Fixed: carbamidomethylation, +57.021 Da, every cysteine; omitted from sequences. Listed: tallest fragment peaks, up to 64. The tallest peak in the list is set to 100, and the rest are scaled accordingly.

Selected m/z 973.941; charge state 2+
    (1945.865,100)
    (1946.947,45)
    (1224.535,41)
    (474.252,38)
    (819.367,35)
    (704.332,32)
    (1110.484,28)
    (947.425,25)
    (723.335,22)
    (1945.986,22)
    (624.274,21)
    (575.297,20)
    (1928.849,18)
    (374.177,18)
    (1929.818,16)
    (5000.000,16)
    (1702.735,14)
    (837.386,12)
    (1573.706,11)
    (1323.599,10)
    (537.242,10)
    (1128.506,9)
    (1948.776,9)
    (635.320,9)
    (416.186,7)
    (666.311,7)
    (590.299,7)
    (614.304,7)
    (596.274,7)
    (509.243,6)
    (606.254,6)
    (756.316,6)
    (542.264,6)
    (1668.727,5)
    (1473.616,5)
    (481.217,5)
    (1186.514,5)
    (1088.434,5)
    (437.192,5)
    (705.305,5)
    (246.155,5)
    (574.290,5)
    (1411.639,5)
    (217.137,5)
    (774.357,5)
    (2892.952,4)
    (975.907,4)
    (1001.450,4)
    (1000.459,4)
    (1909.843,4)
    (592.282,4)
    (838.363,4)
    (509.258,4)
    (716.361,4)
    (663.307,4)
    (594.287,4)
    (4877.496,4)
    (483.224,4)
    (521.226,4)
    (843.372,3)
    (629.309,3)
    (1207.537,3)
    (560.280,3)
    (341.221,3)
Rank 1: MLEYSVNYQDETPMAR, 99%
Modified residues: none; Molecular formula: C83H127N21O29S2; Share of listed intensity explained: 50%; Bond coverage: 12 of 15; Measured neutral mass: 1945.867 Da; Order not shown by the fragments: M1-L2, P13-M14, A15-R16
Matched peaks:
217.14: a2
246.16: y2
374.18: b3
474.25: y4
509.24: a4
537.24: b4
575.30: y5
596.27: a5
606.25: b5-H2O
624.27: b5
704.33: y6
723.34: b6
819.37: y7
837.39: b7
843.37: y14-NH3++
947.43: y8
1000.46: b8
1110.48: y9
1128.51: b9
1224.54: y10
1323.60: y11
1473.62: b12
1573.71: y13
1702.74: y14

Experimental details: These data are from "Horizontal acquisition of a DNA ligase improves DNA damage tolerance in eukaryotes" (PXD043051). Organism of origin: Adineta vaga. Proteins were proteolysed with trypsin. Mass spectrometer: timsTOF Pro.